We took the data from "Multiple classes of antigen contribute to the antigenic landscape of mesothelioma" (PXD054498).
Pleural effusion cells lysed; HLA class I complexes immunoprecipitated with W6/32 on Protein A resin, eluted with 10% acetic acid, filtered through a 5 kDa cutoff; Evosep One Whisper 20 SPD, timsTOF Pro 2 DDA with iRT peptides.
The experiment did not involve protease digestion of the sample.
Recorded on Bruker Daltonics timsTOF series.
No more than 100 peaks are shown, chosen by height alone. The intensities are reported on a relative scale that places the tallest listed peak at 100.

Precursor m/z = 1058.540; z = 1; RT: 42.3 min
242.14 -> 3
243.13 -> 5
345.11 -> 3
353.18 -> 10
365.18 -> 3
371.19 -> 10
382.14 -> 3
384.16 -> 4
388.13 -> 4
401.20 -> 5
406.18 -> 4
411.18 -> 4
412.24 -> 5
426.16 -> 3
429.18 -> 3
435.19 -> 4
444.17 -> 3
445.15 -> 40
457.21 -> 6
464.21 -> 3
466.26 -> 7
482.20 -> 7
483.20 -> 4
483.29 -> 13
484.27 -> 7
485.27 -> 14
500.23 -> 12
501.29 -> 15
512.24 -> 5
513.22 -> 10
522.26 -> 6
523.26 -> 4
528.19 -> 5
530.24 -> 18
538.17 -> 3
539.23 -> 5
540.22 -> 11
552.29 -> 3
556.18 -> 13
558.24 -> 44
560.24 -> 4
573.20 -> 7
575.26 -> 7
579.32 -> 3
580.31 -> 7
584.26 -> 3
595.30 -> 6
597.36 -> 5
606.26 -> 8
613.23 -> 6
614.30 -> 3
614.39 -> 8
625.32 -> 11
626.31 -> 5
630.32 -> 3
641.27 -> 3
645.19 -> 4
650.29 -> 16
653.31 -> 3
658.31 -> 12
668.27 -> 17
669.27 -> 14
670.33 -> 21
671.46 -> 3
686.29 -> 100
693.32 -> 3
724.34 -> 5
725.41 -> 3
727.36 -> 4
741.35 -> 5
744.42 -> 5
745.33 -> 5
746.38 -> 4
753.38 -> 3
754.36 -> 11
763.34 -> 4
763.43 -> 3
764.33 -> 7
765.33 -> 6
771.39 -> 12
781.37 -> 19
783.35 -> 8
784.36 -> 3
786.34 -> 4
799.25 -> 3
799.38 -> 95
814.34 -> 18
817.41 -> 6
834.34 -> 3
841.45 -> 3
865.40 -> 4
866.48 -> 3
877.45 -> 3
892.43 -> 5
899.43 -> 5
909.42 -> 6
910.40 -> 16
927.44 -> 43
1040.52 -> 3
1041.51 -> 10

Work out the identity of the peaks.
ion	m/z
y4	501.29
y5	614.39
b4	445.15
b5	558.24
b6	686.29
b7	799.38
b8	927.44
y4-H2O	483.29
y4-NH3	484.27
y5-NH3	597.36
y6-H2O	725.41
b5-H2O	540.22
b7-H2O	781.37
b8-H2O	909.42
b8-NH3	910.40
a5	530.24
a6	658.31
a7	771.39
a8	899.43
p-H2O	1040.52
p-NH3	1041.51
int EL	243.13
int ELQ-H2O	353.18
int ELQ	371.19
int EEE	388.13
int EELQ	500.23

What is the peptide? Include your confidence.
GEEELQLQL [probable, 90%]

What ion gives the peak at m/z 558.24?
At m/z 558.24: b5, corresponding to the first 5 residues (GEEEL), charge 1+.